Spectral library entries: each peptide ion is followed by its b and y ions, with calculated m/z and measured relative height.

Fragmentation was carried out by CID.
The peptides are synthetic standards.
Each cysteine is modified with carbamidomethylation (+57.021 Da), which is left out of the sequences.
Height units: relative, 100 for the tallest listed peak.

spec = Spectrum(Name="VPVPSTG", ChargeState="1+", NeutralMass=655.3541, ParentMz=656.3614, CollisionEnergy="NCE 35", peaks=[(197.128,1,"b2"),(264.119,2,"y3"),(296.197,4,"b3"),(361.172,100,"y4"),(393.250,2,"b4"),(460.240,13,"y5"),(480.282,3,"b5"),(557.293,8,"y6"),(581.329,6,"b6")])

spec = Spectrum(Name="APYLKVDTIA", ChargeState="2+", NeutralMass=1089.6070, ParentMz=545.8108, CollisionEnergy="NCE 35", peaks=[(169.097,8,"b2"),(203.139,6,"y2"),(304.187,4,"y3"),(332.160,13,"b3"),(394.221,13,"b7^2"),(419.214,4,"y4"),(445.245,38,"b4"),(461.766,21,"y8^2"),(501.287,85,"b9^2"),(510.292,100,"y9^2"),(518.282,8,"y5"),(573.340,21,"b5"),(646.377,36,"y6"),(672.408,11,"b6"),(759.461,28,"y7"),(787.435,25,"b7"),(888.483,60,"b8"),(922.524,45,"y8"),(1001.567,13,"b9")])

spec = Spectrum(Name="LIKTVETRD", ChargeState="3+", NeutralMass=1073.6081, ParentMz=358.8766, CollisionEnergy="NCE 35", peaks=[(227.175,10,"b2"),(260.622,3,"y4^2"),(278.197,2,"b5^2"),(310.156,2,"y5^2"),(342.718,5,"b6^2"),(391.194,11,"y3"),(424.727,100,"y7^2"),(471.293,2,"b8^2"),(481.269,42,"y8^2"),(520.236,9,"y4"),(555.386,2,"b5"),(720.352,3,"y6")])

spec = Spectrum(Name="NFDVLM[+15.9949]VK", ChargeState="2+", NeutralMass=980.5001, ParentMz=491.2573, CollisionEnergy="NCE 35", peaks=[(147.113,1,"y1"),(246.181,4,"y2"),(262.119,33,"b2"),(360.702,1,"y6^2"),(377.146,10,"b3"),(393.217,9,"y3"),(434.236,15,"y7^2"),(476.214,15,"b4"),(506.301,27,"y4"),(589.298,4,"b5"),(605.369,17,"y5"),(720.396,100,"y6"),(736.333,3,"b6"),(835.402,3,"b7"),(867.464,2,"y7")])

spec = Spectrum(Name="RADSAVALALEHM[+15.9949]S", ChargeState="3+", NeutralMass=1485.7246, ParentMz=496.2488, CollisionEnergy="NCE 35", peaks=[(253.085,5,"y2"),(300.659,5,"b6^2"),(316.639,3,"y5^2"),(336.177,18,"b7^2"),(343.172,3,"b3"),(352.158,6,"y6^2"),(390.144,11,"y3"),(392.719,58,"b8^2"),(408.700,9,"y7^2"),(428.238,100,"b9^2"),(430.204,8,"b4"),(444.218,9,"y8^2"),(484.780,27,"b10^2"),(501.242,10,"b5"),(519.187,32,"y4"),(549.301,13,"b11^2"),(600.310,12,"b6"),(617.831,16,"b12^2"),(630.300,1,"y12^2"),(632.271,38,"y5"),(671.347,27,"b7"),(691.348,41,"b13^2"),(703.308,26,"y6"),(784.431,9,"b8"),(816.392,4,"y7"),(855.468,13,"b9"),(887.429,2,"y8")])

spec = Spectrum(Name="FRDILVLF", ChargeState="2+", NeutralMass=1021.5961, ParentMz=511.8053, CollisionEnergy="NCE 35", peaks=[(166.086,19,"y1"),(279.170,45,"y2"),(372.724,5,"b6^2"),(378.239,6,"y3"),(429.266,85,"b7^2"),(491.323,4,"y4"),(532.288,3,"b4"),(645.372,13,"b5"),(744.440,100,"b6"),(857.524,75,"b7")])